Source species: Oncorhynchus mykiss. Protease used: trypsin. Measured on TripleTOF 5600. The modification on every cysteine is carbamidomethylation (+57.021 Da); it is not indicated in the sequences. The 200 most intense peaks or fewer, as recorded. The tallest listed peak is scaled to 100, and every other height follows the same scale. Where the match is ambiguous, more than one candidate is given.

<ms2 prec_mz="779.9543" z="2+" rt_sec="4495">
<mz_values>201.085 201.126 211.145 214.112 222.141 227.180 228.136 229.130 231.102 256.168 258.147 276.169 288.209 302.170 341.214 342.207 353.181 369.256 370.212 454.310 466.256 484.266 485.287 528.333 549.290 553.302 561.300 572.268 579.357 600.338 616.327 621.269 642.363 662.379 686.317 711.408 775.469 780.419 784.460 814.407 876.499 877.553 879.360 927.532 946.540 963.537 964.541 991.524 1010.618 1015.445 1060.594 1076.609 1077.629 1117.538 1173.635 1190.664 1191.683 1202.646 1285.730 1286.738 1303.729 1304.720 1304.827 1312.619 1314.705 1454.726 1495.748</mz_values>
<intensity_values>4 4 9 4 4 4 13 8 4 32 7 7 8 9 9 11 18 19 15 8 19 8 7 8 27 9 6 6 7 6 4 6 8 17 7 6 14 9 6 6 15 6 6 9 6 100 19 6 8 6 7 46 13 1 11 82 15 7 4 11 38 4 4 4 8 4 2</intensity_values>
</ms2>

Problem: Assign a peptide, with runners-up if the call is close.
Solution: AAIINISTLLSSVEK (99%)

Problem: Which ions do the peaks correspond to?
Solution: internal IN (228.136) | b3 (256.168) | y2-H2O (258.147) | internal IST (302.170) | b4 (369.256) | y5 (549.290) | b6-NH3 (579.357) | y6 (662.379) | y7 (775.469) | b8 (784.460) | y8 (876.499) | y9 (963.537) | y9 isotope (964.541) | b10 (1010.618) | y10 (1076.609) | y11-NH3 (1173.635) | y11 (1190.664) | y12-H2O (1285.730) | y12-NH3 (1286.738) | y12 (1303.729)

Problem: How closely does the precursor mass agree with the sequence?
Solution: The m/z should be 779.9562 in theory, so the error is -2.4 ppm.

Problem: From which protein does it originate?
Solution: Zgc:158868 (zgc:158868, A0A060WUA4), residues 162 to 176.

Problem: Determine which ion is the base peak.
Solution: For m/z 963.537, the assignment is y9: the last 9 residues (STLLSSVEK), charge 1+.